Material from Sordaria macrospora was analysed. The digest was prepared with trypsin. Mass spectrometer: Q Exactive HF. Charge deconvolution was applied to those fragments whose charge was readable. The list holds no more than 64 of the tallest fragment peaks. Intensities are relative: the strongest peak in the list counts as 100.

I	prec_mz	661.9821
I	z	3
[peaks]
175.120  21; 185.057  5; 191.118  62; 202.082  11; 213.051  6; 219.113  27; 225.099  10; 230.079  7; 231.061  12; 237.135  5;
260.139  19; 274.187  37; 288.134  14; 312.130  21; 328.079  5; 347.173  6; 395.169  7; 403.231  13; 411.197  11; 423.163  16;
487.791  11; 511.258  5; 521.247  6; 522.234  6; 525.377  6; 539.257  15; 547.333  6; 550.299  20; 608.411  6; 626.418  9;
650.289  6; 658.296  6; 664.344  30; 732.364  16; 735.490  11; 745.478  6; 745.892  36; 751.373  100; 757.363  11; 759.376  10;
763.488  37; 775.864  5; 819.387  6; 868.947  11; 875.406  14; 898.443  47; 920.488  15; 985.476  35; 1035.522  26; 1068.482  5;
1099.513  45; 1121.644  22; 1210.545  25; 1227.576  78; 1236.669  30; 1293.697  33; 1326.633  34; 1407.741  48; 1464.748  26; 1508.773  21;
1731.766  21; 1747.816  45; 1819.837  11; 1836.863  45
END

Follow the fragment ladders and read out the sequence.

The precursor's neutral mass is 1982.924 Da, given m/z 661.9821 and charge 3+.

Start at 19.018 (water plus a proton) and follow the y series from the C-terminus:
y1 175.120: +156.102 = R
y2 274.187: +99.067 = V
y3 403.231: +129.044 = E
y4 550.299: +147.068 = F
y5 664.344: +114.045 = N
y6 751.373: +87.029 = S
y7 898.443: +147.070 = F
y8 985.476: +87.033 = S
y9 1099.513: +114.037 = N
y10 1227.576: +128.063 = Q
y11 1326.633: +99.057 = V
y(n) 1836.863: +510.230 = an open gap
Subtract the last y ion from the whole peptide (MH+): 147.07 = F

b series read N-terminus first; origin at a proton (1.007):
b2 219.113: +218.106 = maybe A + F; order not shown
b3 347.173: +128.060 = Q
b(n) 658.296: +311.123 = an open gap
b(n) 757.363: +99.067 = V

Between the cleavages of b 219.113 and y 1836.863, by the precursor mass: 71.04 = A

Sequence with mass gaps: FAQ(311.123 Da)VQNSFSNFEVR.

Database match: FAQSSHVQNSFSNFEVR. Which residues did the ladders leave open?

311.123 = SSH (calculated 311.123)
Whole peptide: calculated 1982.923 Da, measured 1982.924.

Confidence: 0.99
Peak labels: y1+ (175.12), a2+ (191.12), int. NS (202.08), b2+ (219.11), int. SH (225.10), int. HV (237.14), y2+ (274.19), int. SSH (312.13), b3+ (347.17), y3+ (403.23), int. SSHV (411.20), y4+ (550.30), b6+ (658.30), y5+ (664.34), y6+ (751.37), b7+ (757.36), y13++ (775.86), y14++ (819.39), y7+ (898.44), y8+ (985.48), b10-H2O+ (1068.48), y9+ (1099.51), y10-NH3+ (1210.55), y10+ (1227.58), y11+ (1326.63), y15-H2O+ (1747.82), y16-NH3+ (1819.84), y16+ (1836.86)